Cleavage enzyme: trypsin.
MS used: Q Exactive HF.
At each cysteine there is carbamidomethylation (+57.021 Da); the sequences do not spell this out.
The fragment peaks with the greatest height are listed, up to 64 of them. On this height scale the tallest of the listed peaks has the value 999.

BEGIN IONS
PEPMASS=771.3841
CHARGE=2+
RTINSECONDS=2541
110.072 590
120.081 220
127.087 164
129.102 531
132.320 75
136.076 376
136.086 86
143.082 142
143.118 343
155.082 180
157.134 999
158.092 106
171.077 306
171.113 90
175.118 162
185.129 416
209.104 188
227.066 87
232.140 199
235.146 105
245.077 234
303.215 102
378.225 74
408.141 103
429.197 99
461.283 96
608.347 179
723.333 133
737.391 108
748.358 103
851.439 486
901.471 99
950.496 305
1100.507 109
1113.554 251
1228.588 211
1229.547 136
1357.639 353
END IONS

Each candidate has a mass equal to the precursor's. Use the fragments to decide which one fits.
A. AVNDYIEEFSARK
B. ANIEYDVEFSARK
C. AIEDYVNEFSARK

C; AIEDYVNEFSARK. Matched fragment ions of the b and y series: 5 for A, 4 for B and 11 for C.

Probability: 99%
Peak labels: 120.081 immonium F, 129.102 y1-H2O, 136.076 immonium Y, 157.134 a2, 185.129 b2, 227.066 internal-ED-H2O, 245.077 internal-ED, 303.215 y2, 408.141 internal-EDY, 429.197 b4, 461.283 y4, 608.347 y5, 737.391 y6, 851.439 y7, 950.496 y8, 1113.554 y9, 1228.588 y10, 1357.639 y11